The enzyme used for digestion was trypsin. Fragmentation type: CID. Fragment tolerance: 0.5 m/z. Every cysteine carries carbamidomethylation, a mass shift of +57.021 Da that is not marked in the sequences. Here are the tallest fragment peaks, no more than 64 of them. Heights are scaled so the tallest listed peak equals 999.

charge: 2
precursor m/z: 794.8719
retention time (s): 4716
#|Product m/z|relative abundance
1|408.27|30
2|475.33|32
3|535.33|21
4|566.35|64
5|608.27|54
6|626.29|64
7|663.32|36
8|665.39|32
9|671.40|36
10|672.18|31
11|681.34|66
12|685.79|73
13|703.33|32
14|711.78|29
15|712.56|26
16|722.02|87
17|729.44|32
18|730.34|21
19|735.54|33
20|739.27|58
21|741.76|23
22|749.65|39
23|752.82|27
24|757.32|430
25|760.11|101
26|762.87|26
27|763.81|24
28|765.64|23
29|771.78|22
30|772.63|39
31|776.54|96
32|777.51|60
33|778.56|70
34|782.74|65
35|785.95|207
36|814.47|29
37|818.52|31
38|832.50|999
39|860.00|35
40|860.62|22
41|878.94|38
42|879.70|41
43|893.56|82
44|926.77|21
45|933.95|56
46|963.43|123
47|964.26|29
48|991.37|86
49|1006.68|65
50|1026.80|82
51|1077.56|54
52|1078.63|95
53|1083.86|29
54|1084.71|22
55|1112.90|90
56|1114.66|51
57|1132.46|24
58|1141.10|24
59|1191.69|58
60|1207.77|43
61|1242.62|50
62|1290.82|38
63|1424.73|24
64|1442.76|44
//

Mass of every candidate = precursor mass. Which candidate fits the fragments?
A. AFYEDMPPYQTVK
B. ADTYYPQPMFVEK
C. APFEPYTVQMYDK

Answer A: AFYEDMPPYQTVK. Matched b and y ions: 12 for A, 3 for B and 1 for C.

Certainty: firm
Ions assigned:
- y4+, 475.33
- y6+, 735.54
- y7+, 832.50
- y8+, 963.43
- y9+, 1078.63
- b5+, 626.29
- b6+, 757.32
- b10+, 1242.62
- b12+, 1442.76
- y7-H2O+, 814.47
- b5-H2O+, 608.27
- b6-H2O+, 739.27
- b12-H2O+, 1424.73
- prec-H2O++, 785.95
- y8+ isotope, 964.26